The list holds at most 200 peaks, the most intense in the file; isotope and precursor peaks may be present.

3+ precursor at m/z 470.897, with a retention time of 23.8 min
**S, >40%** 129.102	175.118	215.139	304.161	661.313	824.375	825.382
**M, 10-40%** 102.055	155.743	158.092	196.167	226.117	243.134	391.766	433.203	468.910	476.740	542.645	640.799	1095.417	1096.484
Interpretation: LETDKYDLEER
Reliability: confident
Runners-up: none close
Chemical formula: C60H95N15O24
Matched intensity: 63%
Bonds covered: 7 of 10
Residues whose order the peaks leave open: L1-E2, T3-D4, D7-L8
Fragment ions: y1 = 175.118; y2 = 304.161; y3 = 433.203; y5 = 661.313; y6 = 824.375; y7++ = 476.740; b2 = 243.134; y1-NH3 = 158.092; a2 = 215.139; Imm-E = 102.055; y6 isotope = 825.382

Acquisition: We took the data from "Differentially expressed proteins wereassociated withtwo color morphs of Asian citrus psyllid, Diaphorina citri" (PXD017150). The sample under study is from Diaphorina citri. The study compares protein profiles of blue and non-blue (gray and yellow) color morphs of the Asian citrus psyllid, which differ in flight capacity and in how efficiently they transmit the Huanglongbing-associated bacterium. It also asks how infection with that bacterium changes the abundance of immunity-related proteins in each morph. Cleaved with trypsin. Source instrument: Q Exactive.